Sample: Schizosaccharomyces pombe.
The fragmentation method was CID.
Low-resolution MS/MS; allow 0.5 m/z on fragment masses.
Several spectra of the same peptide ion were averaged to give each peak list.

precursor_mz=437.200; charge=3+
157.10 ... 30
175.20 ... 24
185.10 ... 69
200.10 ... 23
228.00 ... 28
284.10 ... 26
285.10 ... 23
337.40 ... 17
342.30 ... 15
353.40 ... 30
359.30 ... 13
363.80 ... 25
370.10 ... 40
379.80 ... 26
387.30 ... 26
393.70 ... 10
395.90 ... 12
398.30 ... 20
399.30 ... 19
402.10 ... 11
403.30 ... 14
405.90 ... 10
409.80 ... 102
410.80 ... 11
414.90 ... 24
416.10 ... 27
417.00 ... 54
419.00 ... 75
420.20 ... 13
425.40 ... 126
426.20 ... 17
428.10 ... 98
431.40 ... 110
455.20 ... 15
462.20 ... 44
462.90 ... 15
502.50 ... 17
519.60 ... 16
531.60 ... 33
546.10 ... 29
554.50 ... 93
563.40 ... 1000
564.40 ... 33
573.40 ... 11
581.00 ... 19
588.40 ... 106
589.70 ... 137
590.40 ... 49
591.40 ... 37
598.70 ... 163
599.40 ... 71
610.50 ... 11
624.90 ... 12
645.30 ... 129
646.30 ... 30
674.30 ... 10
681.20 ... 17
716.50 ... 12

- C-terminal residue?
  Residue: lysine (K).

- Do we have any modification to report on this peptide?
  Yes, the peptide is modified: oxidation on M6.

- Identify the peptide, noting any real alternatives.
  LASDAM[Oxidation]SYGNHK, 99%

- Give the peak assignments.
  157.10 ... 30 [a(2)]
175.20 ... 24 [n/a]
185.10 ... 69 [b(2)]
200.10 ... 23 [n/a]
228.00 ... 28 [n/a]
284.10 ... 26 [y(2)]
285.10 ... 23 [n/a]
337.40 ... 17 [n/a]
342.30 ... 15 [n/a]
353.40 ... 30 [y(6) 2+]
359.30 ... 13 [n/a]
363.80 ... 25 [n/a]
370.10 ... 40 [n/a]
379.80 ... 26 [n/a]
387.30 ... 26 [b(4)]
393.70 ... 10 [n/a]
395.90 ... 12 [n/a]
398.30 ... 20 [n/a]
399.30 ... 19 [n/a]
402.10 ... 11 [n/a]
403.30 ... 14 [n/a]
405.90 ... 10 [n/a]
409.80 ... 102 [n/a]
410.80 ... 11 [n/a]
414.90 ... 24 [n/a]
416.10 ... 27 [n/a]
417.00 ... 54 [n/a]
419.00 ... 75 [n/a]
420.20 ... 13 [n/a]
425.40 ... 126 [n/a]
426.20 ... 17 [n/a]
428.10 ... 98 [b(8) 2+]
431.40 ... 110 [precursor-H2O 3+]
455.20 ... 15 [n/a]
462.20 ... 44 [y(8) 2+]
462.90 ... 15 [n/a]
502.50 ... 17 [n/a]
519.60 ... 16 [n/a]
531.60 ... 33 [n/a]
546.10 ... 29 [n/a]
554.50 ... 93 [y(10)-H2O 2+]
563.40 ... 1000 [y(10) 2+]
564.40 ... 33 [n/a]
573.40 ... 11 [n/a]
581.00 ... 19 [n/a]
588.40 ... 106 [n/a]
589.70 ... 137 [y(11)-H2O 2+]
590.40 ... 49 [n/a]
591.40 ... 37 [n/a]
598.70 ... 163 [y(11) 2+]
599.40 ... 71 [n/a]
610.50 ... 11 [n/a]
624.90 ... 12 [n/a]
645.30 ... 129 [n/a]
646.30 ... 30 [n/a]
674.30 ... 10 [n/a]
681.20 ... 17 [n/a]
716.50 ... 12 [n/a]